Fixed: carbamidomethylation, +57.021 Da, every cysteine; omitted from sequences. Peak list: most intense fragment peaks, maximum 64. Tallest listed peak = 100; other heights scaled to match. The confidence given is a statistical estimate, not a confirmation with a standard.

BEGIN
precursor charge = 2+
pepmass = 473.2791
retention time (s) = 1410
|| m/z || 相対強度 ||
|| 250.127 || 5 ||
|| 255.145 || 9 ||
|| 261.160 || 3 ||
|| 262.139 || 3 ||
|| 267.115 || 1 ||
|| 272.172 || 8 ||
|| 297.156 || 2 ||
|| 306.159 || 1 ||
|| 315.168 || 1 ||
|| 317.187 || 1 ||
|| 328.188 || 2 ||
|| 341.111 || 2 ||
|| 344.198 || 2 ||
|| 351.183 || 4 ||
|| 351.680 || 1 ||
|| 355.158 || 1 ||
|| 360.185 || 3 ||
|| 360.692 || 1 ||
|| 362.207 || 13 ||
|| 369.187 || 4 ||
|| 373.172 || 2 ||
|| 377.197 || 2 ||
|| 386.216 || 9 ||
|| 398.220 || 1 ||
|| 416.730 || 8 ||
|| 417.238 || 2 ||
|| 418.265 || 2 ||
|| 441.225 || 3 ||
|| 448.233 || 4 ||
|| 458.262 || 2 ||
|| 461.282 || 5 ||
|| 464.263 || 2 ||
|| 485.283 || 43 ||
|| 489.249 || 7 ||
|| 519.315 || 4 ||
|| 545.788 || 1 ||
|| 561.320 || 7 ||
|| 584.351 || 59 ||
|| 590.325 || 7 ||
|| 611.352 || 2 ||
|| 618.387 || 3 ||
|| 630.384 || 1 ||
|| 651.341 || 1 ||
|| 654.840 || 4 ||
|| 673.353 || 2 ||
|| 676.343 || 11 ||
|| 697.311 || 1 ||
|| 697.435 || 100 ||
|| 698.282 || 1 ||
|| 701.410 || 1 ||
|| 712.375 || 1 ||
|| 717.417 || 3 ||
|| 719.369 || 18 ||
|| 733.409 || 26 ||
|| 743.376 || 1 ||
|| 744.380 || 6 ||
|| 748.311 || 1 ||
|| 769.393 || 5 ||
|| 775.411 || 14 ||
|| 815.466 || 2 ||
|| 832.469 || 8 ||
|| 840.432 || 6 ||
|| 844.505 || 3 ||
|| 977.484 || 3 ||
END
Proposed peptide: TFLVVNPR
Match probability: 99%
Could also be: none found
Mods: none
Chemical formula: C44H72N12O11
Monoisotopic mass: 944.5444 Da
Matched intensity: 55%
Bond coverage: 6 of 7
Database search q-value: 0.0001
Annotated peaks:
- y(2)-NH3+, 255.145
- FL internal, 261.160
- y(2)+, 272.172
- b(3)-H2O+, 344.198
- b(3)+, 362.207
- y(3)-NH3+, 369.187
- y(3)+, 386.216
- y(4)+, 485.283
- y(5)+, 584.351
- y(6)+, 697.435
- y(7)+, 844.505

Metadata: Origin (species): Myxococcus xanthus DK 1622. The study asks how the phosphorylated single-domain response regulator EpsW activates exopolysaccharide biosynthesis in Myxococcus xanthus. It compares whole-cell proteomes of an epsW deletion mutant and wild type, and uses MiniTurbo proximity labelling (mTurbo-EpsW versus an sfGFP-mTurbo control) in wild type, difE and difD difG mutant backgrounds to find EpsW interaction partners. The sample: strain: DK1622 background; material: cells. Proteins were digested with trypsin. Instrument and fragmentation method: Orbitrap Exploris 480, HCD.